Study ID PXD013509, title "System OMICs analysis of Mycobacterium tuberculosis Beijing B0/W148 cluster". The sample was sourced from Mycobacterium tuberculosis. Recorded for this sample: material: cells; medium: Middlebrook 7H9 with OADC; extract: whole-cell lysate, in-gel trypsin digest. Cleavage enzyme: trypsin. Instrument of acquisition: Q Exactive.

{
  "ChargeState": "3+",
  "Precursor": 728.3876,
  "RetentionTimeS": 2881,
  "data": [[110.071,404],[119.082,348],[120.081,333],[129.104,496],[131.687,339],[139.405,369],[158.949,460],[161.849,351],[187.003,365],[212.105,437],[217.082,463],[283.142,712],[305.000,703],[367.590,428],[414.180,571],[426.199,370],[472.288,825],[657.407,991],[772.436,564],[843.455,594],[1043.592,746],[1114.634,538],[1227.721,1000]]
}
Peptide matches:
* AGVSEPNAMVLATVADGKPVTR, 0.90
PTMs: none; Formula: C93H159N27O31S; Calculated monoisotopic mass: 2182.1416 Da; Precursor error: -0.3 ppm; Share of listed intensity explained: 58%; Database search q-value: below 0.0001; Protein's organism: Mycobacterium tuberculosis; Neutral mass: 2182.141 Da; Residues the ladder does not order: A1-V10, T13-V14, G17-K18, P19-R22
Ions assigned: 472.288 y4 | 657.407 y6 | 772.436 y7 | 843.455 y8 | 1043.592 y10 | 1114.634 y11 | 1227.721 y12 | 426.199 b5-H2O | 212.105 internal PN | 217.082 internal SE | 283.142 internal PNA